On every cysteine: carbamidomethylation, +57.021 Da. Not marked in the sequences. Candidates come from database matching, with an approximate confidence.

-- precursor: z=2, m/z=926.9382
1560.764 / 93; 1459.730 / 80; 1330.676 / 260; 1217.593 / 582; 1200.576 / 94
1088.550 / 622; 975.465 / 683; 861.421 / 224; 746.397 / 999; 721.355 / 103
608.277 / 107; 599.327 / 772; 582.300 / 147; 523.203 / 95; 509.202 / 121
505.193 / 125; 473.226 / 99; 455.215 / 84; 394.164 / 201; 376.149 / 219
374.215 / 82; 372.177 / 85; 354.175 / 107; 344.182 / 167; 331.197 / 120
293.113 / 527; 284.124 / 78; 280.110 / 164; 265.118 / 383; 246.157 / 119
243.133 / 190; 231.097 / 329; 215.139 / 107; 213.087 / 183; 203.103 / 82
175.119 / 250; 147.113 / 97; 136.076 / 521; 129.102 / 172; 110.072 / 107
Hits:
- YETELEINDFPQQAR [99%]
Modified residues: none
Formula: C81H121N21O29
Calculated monoisotopic mass: 1851.8639 Da
Error: -1.1 ppm
Explained peaks: 175.119 = y1, 246.157 = y2, 374.215 = y3, 599.327 = y5, 746.397 = y6, 861.421 = y7, 975.465 = y8, 1088.550 = y9, 1217.593 = y10, 1330.676 = y11, 1459.730 = y12, 1560.764 = y13, 293.113 = b2, 394.164 = b3, 523.203 = b4, 582.300 = y5-NH3, 1200.576 = y10-NH3, 721.355 = y12-H2O^2+, 376.149 = b3-H2O, 505.193 = b4-H2O, 265.118 = a2, 203.103 = internal-ET-CO, 213.087 = internal-ET-H2O, 215.139 = internal-EL-CO, 231.097 = internal-ET, 243.133 = internal-EL, 344.182 = internal-TEL, 354.175 = internal-PQQ, 372.177 = internal-ELE, 473.226 = internal-ETEL, 136.076 = Imm-Y

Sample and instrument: Species in the dataset: Spodoptera frugiperda and Trichoplusia ni. The sample: strain: Sf21; material: cells; extract: tryptic peptides, high pH reversed-phase prefractionated; method: MaxQuant Andromeda peak list, HCD FTMS. Proteins were proteolysed with trypsin. Fragments with a clear isotope pattern were recalculated as singly charged ions.